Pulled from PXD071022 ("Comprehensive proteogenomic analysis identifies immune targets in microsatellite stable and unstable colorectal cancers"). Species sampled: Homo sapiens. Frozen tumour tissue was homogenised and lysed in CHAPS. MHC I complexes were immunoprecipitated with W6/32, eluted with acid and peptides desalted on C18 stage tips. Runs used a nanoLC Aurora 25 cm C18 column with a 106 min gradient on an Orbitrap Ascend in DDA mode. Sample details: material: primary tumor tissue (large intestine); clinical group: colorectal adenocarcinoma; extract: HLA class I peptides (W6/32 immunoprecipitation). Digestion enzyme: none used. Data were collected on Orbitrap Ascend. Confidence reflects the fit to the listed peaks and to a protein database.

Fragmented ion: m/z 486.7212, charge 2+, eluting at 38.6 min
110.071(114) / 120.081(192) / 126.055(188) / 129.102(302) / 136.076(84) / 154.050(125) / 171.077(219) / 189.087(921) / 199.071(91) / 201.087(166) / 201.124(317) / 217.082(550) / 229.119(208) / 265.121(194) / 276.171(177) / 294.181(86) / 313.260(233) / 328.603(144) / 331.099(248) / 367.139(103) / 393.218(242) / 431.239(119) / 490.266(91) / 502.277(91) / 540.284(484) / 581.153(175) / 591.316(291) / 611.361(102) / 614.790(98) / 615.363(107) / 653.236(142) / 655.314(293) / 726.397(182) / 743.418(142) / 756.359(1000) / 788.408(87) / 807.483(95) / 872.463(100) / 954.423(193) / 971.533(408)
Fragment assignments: 265.121 -> y2+ +VM(+15.99), 393.218 -> y3+ +K, 540.284 -> y4+ +F, 655.314 -> y5+ +D, 756.359 -> y6+ +T, 217.082 -> b2+ +SE, 201.124 -> y2-CH4SO+, 591.316 -> y5-CH4SO+, 199.071 -> b2-H2O+, 189.087 -> a2+, 276.171 -> int FK, 490.266 -> int DFKV, 120.081 -> imm(F)
Possible peptides:
  SETDFKVM(+15.99) (prob. 0.99)
Modified residues: oxidation on M8; Theoretical neutral mass: 971.4270 Da; Precursor mass error: +0.9 ppm; Share of listed intensity explained: 53%; Cleavages seen: 5 of 7; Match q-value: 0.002; Protein: Pre-mRNA-splicing regulator WTAP (WTAP, Q15007); Protein positions: 14-21; Neutral mass: 971.428 Da
Probable co-eluting peptide: VEQLAHKF [z=2] - 229.119 -> b2+, 294.181 -> y2+, 431.239 -> y3+, 502.277 -> y4+, 615.363 -> y5+, 743.418 -> y6+, 872.463 -> y7+